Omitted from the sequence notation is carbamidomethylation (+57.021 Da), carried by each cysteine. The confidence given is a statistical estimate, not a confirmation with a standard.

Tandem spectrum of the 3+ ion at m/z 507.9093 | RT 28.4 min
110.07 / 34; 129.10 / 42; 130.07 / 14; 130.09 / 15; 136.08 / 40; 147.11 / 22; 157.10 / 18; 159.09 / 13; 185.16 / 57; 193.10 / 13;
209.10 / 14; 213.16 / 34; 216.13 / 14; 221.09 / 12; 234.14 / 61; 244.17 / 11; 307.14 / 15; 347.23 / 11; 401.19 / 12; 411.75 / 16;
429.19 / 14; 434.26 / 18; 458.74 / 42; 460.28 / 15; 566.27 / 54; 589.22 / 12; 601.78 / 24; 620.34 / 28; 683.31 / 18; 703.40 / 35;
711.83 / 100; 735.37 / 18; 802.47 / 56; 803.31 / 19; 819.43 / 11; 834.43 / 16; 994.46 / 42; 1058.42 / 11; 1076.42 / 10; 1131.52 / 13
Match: VGYAHCVDWSISK (confidence 0.99)
Theoretical neutral mass: 1520.7082 Da
Cleavages seen: 12 of 12
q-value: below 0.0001
From protein: Staphylococcal nuclease domain-containing protein 1 (NEZAVI_LOCUS5186, A0A9P0EE14)
Protein's organism: Nezara viridula
Precursor neutral mass: 1520.706 Da
Stretches of unproven order: none
Peak labels: 147.11 y1, 234.14 y2, 347.23 y3, 434.26 y4, 620.34 y5, 735.37 y6, 834.43 y7, 994.46 y8, 1131.52 y9, 566.27 y9++, 601.78 y10++, 683.31 y11++, 711.83 y12++, 157.10 b2, 130.09 y1-NH3, 216.13 y2-H2O, 129.10 a2, 193.10 int(GY-CO), 209.10 int(AH), 221.09 int(GY), 429.19 int(GYAH), 110.07 imm H, 136.08 imm Y, 159.09 imm W

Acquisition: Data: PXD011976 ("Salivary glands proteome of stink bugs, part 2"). The sample is from Nezara viridula. Digestion enzyme: trypsin. Spectra were acquired on Q Exactive Plus.